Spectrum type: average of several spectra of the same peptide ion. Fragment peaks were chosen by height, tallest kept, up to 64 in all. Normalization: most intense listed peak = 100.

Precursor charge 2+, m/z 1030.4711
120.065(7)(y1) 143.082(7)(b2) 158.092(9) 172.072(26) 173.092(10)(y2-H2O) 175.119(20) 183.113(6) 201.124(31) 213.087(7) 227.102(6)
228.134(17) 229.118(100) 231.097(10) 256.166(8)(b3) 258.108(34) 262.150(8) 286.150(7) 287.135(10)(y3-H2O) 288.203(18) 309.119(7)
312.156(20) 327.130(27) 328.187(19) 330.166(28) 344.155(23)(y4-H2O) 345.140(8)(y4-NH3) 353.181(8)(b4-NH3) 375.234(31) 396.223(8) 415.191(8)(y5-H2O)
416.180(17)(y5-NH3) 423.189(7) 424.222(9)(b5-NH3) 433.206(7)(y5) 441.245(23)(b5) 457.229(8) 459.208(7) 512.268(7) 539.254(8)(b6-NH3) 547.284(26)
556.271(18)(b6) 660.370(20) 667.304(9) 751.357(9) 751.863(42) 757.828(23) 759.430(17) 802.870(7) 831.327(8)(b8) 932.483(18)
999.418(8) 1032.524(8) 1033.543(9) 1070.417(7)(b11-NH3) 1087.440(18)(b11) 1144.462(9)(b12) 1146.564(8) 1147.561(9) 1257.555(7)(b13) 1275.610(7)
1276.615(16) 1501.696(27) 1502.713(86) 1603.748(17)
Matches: {"AALNADC(cam)DGQAGLQELAGNAT": "99%"}
Modified residues: carbamidomethylation on C7; Explained intensity: 21%; Bonds covered: 10 of 20; Species: Escherichia coli

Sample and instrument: The origin of the sample is Escherichia coli. Fragmentation | HCD.